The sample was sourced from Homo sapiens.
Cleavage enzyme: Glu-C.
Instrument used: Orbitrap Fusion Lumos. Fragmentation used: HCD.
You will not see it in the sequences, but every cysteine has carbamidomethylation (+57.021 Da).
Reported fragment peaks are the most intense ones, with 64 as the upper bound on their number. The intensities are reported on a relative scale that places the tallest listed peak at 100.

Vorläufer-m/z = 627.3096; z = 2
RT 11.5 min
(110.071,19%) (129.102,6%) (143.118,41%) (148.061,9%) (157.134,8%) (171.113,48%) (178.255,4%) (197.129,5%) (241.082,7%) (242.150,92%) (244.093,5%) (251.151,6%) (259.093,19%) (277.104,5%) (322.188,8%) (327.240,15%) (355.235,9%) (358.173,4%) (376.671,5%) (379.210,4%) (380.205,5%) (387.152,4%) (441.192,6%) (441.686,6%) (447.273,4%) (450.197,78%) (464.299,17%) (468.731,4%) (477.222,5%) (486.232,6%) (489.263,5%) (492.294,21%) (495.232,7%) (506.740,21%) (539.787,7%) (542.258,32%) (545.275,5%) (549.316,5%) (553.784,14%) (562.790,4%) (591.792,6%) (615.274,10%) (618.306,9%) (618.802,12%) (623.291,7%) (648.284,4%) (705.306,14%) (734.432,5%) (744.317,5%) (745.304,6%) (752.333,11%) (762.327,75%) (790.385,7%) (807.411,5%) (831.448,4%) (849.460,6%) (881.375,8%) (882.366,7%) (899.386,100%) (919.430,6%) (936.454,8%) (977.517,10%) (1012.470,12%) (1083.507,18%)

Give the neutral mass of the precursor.
1252.605 Da, from (m/z − 1.00728) × 2.

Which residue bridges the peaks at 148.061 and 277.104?
That is a gap of 129.043, so it matches glutamate (E) (residue mass 129.043).

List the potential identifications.
AVAIHGGKDQEE, high, 99%

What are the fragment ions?
y8 899.386 | b3 242.150 | y8²⁺ 450.197 | y7 762.327 | b2 171.113 | a2 143.118 | y10²⁺ 542.258 | b5 492.294 | y9²⁺ 506.740 | imm H 110.071 | y2-H2O 259.093 | y10 1083.507 | a5 464.299 | a4 327.240 | b11²⁺ 553.784 | y6 705.306 | p-NH3²⁺ 618.802 | y9 1012.470 | b10 977.517 | y1 148.061 | b4 355.235 | p-H2O²⁺ 618.306 | y8-H2O 881.375 | AIH internal 322.188 | y8-NH3 882.366 | b9 849.460 | y11²⁺ 591.792 | y8-H2O²⁺ 441.192 | IH internal 251.151 | y7-NH3 745.304 | y8-NH3²⁺ 441.686 | b6 549.316 | HGGK internal 380.205 | b10²⁺ 489.263 | y7-H2O 744.317 | DQ internal 244.093 | y2 277.104 | b11-NH3²⁺ 545.275 | b8 734.432 | GGKD internal 358.173 | y3-H2O 387.152 | b9-H2O 831.448 | AIHG internal 379.210 | y5 648.284

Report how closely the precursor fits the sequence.
Theory gives m/z 627.3097; the error is then -0.1 ppm.